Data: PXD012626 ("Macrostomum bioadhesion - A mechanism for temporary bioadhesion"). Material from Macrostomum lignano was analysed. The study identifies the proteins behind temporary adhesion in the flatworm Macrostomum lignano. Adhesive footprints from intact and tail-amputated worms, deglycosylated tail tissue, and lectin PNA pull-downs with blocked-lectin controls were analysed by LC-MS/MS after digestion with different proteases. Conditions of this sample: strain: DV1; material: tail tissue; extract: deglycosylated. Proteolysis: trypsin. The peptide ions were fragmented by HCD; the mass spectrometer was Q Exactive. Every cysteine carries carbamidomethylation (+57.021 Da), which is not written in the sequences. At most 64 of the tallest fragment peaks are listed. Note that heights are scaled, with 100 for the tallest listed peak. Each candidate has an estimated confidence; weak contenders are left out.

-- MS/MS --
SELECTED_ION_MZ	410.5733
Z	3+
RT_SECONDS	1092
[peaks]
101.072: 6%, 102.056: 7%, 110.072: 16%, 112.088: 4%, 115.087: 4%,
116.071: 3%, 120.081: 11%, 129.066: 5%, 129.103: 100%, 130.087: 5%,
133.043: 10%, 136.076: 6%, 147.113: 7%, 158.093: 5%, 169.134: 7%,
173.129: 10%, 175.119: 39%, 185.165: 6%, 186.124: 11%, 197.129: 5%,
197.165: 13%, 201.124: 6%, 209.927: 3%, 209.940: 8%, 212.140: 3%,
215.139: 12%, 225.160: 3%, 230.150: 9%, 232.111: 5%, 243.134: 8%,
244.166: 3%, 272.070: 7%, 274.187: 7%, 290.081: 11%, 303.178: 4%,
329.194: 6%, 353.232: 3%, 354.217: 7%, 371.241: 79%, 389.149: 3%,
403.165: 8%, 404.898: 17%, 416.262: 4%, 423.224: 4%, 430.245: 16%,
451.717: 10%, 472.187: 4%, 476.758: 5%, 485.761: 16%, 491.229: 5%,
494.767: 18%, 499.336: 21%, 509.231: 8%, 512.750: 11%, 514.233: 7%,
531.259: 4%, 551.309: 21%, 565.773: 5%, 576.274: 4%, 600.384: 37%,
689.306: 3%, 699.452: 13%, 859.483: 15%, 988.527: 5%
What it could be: {"KIECVTKPVR": 0.99}
Calculated mass: 1228.6962 Da
Precursor mass error: +1.5 ppm
Share of listed intensity explained: 58%
Bond coverage: 8 of 9
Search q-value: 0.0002
Neutral mass: 1228.698 Da
Order not shown by the fragments: E3-C4
Peak labels:
175.12  y1
274.19  y2
371.24  y3
186.12  y3++
499.34  y4
600.38  y5
699.45  y6
988.53  y8
494.77  y8++
551.31  y9++
531.26  b4
158.09  y1-NH3
353.23  y3-H2O
354.22  y3-NH3
485.76  y8-H2O++
225.16  b2-NH3
514.23  b4-NH3
404.90  prec-NH3+++
169.13  int(PV-CO)
173.13  int(VT-CO)
197.13  int(PV)
201.12  int(VT)
212.14  int(TK-H2O)
215.14  int(IE-CO)
230.15  int(TK)
243.13  int(IE)
272.07  int(EC-H2O)
290.08  int(EC)
389.15  int(ECV)
403.17  int(IEC)
102.06  imm E
112.09  imm R-NH3
133.04  imm C(cam)